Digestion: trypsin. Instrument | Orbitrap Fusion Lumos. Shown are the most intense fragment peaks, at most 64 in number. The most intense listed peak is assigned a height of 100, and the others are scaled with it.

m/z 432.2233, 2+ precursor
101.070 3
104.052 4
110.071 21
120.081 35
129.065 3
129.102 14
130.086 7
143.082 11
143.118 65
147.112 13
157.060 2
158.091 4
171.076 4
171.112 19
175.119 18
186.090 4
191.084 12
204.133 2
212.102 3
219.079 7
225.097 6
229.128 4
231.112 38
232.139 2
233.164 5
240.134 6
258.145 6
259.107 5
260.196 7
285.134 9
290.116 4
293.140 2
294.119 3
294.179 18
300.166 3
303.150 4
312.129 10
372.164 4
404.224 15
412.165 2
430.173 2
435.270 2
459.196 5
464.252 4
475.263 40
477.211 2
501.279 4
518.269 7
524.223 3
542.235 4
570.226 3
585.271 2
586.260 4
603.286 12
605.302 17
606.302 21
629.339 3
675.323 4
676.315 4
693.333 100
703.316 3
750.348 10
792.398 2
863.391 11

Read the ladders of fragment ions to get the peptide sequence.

Precursor: m/z 432.2233; charge: 2+; neutral mass: 862.432 Da.

y fragments, read from the C-terminus, starting with one water and one proton (19.018):
y1 175.119: +156.101 = R
y(n) 404.224: +229.105 = maybe Q + T; order not shown
y(n) 475.263: +71.039 = A
y(n) 606.302: +131.039 = M
y(n) 693.333: +87.031 = S
y(n) 792.398: +99.065 = V
The gap from the last y ion to the whole peptide (MH+) is 71.04, which corresponds to A

Take a proton (1.007) as the start and read the b series from the N-terminus:
b2 171.112: +170.105 = maybe A + V, or G + L/I; order not shown
b3 258.145: +87.033 = S

Sequence with mass gaps: AVSMA[229.105 Da]R.

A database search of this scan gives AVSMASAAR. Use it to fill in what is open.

229.105 Da is SAA, whose residues add up to 229.106.
The peptide's calculated mass is 862.433 Da.

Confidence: high, 99%
Ions assigned: 693.333 [y7], 143.118 [a2], 475.263 [y5], 606.302 [y6], 171.112 [b2], 175.119 [y1], 404.224 [y4], 191.084 [internal-SM-CO], 143.082 [internal-AA], 219.079 [internal-SM], 258.145 [b3], 240.134 [b3-H2O], 675.323 [y7-H2O], 229.128 [y2-NH3], 104.052 [immonium M], 158.091 [y1-NH3], 290.116 [internal-SMA], 300.166 [y3-NH3], 792.398 [y8]